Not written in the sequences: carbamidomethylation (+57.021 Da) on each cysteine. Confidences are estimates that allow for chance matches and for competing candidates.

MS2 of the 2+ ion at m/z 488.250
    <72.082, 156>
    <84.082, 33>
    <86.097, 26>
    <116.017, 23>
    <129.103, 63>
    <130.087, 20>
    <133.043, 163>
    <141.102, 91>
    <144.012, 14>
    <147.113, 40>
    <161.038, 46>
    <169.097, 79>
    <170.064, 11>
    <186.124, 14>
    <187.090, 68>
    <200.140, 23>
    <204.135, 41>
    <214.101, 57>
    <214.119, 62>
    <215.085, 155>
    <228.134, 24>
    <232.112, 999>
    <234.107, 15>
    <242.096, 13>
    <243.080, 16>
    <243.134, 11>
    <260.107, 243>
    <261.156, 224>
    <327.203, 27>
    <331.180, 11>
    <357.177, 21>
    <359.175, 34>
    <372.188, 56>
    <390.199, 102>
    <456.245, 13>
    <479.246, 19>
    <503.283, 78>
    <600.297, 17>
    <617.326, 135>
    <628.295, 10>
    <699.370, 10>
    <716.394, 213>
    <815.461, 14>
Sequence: CVVNLEGGK
Estimated confidence: 99%
PTMs: only the fixed ones; Calculated mass: 974.4855 Da; Backbone bonds with an ion: 8 of 8; Precursor neutral mass: 974.485 Da; Order not fixed by the main ion series: none
Assigned peaks:
ion	m/z
immonium V	72.082
immonium K-17	84.082
immonium L/I	86.097
y_1-18	129.103
y_1-17	130.087
a_1	133.043
y_1	147.113
y_2-18	186.124
y_4-17^2+	187.090
internal NL-28	200.140
y_2	204.135
internal VN	214.119
internal NL	228.134
a_2	232.112
b_2-18	242.096
internal LE	243.134
b_2	260.107
y_3	261.156
internal VNL	327.203
a_3	331.180
internal NLE	357.177
b_3	359.175
y_4-18	372.188
y_4	390.199
internal VNLE	456.245
precursor-18^2+	479.246
y_5	503.283
y_6-17	600.297
y_6	617.326
y_7-17	699.370
y_7	716.394
y_8	815.461

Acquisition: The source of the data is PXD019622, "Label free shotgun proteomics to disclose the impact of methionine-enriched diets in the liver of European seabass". The sample is from Dicentrarchus labrax. Sample conditions: material: liver; time: 85 days of feeding. Digestion of the proteins employed trypsin. The spectra were recorded on Q Exactive.